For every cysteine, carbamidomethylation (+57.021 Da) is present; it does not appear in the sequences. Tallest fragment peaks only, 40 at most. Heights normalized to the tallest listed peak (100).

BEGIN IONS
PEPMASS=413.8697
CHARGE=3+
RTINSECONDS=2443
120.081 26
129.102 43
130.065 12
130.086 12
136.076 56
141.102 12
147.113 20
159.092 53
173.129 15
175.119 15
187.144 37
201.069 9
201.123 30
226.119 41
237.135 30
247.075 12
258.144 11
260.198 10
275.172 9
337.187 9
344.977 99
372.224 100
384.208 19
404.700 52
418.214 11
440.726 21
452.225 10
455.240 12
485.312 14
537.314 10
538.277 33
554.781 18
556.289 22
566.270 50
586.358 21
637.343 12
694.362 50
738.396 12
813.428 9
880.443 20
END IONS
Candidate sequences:
1. MDLWKNNYR | 99%
Molecular formula: C55H82N16O15S
Intensity explained: 29%
Measured neutral mass: 1238.587 Da
Identified fragments:
imm(Y)	136.076
imm(W)	159.092
y4	566.270
y5	694.362
y6 2+	440.726
y6	880.443
y8 2+	554.781
y1	175.119
b2	247.075
y3	452.225
Further peaks fit a co-eluting peptide: VHFATVTLPQK (3+, m/z 414.24): y1 147.113, b2 237.135, y2 275.172, y3 372.224, b4 455.240, y4 485.312, b5 556.289, y5 586.358

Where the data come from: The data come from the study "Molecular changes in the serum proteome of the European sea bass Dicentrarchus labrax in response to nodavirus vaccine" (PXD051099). The specimen is from Dicentrarchus labrax. Experimental condition: material: blood serum. The digestion used trypsin. The data come from Orbitrap Exploris 480.